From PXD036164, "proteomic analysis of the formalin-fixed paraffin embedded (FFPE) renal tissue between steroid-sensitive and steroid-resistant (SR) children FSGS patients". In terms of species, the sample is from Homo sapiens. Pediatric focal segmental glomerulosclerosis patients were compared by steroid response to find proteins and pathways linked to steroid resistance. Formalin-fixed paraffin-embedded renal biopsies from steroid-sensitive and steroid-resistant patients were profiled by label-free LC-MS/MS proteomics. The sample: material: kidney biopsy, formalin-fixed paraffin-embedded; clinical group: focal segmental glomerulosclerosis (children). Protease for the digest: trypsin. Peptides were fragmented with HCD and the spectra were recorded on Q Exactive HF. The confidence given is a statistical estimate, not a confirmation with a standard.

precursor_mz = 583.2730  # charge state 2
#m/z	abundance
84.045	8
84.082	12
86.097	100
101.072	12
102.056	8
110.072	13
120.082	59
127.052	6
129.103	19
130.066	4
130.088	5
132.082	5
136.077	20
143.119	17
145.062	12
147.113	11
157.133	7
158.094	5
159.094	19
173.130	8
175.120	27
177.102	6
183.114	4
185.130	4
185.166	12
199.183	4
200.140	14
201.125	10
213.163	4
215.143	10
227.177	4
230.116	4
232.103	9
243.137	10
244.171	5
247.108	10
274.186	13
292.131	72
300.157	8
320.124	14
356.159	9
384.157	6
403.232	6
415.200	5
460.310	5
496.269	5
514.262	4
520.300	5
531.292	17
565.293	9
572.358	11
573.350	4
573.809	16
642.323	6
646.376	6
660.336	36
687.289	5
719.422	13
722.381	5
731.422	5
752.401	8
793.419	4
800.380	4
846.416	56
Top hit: [+57.0215]-DFWEQEVR, probability 60%; alternatively D[+57.0215]FWEQEVR, probability 5%
Fragment matches, taking the likeliest candidate: 84.045 immonium E-H2O, 101.072 immonium Q, 102.056 immonium E, 120.082 immonium F, 145.062 a1, 158.094 y1-NH3, 159.094 immonium W, 175.120 y1, 274.186 y2, 292.131 a2, 320.124 b2, 403.232 y3, 415.200 y6-NH3^2, 514.262 y4-NH3, 531.292 y4, 642.323 y5-H2O, 660.336 y5, 846.416 y6